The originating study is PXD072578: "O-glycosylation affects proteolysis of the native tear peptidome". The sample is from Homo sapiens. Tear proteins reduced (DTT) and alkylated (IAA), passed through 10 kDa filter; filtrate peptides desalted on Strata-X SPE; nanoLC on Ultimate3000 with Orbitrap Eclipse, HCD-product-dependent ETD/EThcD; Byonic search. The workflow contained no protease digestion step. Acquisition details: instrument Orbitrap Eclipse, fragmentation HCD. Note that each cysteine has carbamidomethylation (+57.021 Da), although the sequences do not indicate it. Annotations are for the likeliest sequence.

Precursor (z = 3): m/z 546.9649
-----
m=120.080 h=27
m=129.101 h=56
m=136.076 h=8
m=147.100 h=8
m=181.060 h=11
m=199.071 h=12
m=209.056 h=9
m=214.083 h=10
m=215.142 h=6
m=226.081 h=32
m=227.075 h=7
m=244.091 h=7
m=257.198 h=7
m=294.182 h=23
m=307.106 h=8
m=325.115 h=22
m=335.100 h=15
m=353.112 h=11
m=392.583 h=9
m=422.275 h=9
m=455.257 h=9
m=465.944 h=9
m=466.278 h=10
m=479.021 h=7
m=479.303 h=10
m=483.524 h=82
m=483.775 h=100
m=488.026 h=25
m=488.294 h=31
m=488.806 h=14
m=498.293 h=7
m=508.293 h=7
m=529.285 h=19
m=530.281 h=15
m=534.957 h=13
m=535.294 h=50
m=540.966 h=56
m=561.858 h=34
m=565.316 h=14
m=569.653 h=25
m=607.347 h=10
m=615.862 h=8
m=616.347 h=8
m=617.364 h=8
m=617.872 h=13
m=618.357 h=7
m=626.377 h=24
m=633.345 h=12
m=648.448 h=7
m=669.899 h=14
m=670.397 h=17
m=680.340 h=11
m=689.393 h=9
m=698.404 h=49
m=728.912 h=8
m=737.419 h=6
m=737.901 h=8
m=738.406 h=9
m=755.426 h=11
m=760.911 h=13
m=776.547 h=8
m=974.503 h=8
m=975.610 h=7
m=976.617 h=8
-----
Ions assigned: 540.966 (prec-H2O+++), 698.404 (y12++), 561.858 (y9++), 226.081 (b2-H2O), 120.080 (F immonium), 626.377 (y10++), 294.182 (y2), 670.397 (y11++ isotope), 669.899 (y11++), 617.872 (y10-NH3++), 755.426 (y13++), 422.275 (y3), 689.393 (y12-H2O++), 617.364 (y10-H2O++), 776.547 (y6), 244.091 (b2), 648.448 (y5), 737.419 (b13++)
Rank 1: ENGSEFAQKLLKKF
Reliability: 0.99
Mods: none; Explained intensity: 32%; Cleavages seen: 10 of 13; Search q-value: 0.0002; Protein match: Extracellular glycoprotein lacritin (LACRT, Q9GZZ8); Protein positions: 118-131; Protein's organism: Homo sapiens; Neutral mass: 1637.873 Da; Order not fixed by the main ion series: F6-Q8